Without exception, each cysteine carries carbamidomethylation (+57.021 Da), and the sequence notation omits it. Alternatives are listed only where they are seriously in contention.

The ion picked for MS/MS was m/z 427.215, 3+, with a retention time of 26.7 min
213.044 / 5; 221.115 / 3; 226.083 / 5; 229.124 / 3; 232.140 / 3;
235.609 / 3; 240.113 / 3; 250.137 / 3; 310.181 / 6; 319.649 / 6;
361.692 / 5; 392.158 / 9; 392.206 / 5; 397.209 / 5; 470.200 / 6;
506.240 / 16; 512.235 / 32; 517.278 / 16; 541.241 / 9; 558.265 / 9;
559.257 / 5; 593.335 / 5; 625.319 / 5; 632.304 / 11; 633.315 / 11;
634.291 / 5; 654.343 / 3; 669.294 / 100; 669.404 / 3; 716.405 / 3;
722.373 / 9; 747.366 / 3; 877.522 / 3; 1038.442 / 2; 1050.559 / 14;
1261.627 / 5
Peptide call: DNTRAPIDSYK
How sure: 99%
Lower-ranked matches: none
PTMs: none | Elemental formula: C54H86N16O20 | Bond coverage: 6 of 10 | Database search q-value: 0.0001 | Observed mass: 1278.623 Da | Order not fixed by the main ion series: D1-N2, T3-A5, Y10-K11
Annotation: 310.181 is y2, 319.649 is b6-NH3²⁺, 361.692 is y6²⁺, 397.209 is y3, 470.200 is b4-NH3, 512.235 is y4, 541.241 is b5-NH3, 558.265 is b5, 625.319 is y5, 722.373 is y6, 1050.559 is y9

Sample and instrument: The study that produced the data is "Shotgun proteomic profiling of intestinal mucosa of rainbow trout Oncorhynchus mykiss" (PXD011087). The sample originates from Oncorhynchus mykiss. The sample: material: posterior intestinal mucosa; treatment: Yersinia ruckeri biotype 1 (CSF007-82) bath exposure; time: 3 days post exposure; extract: FASP tryptic digest. The peptides result from digestion with trypsin. The measurements were made on TripleTOF 5600.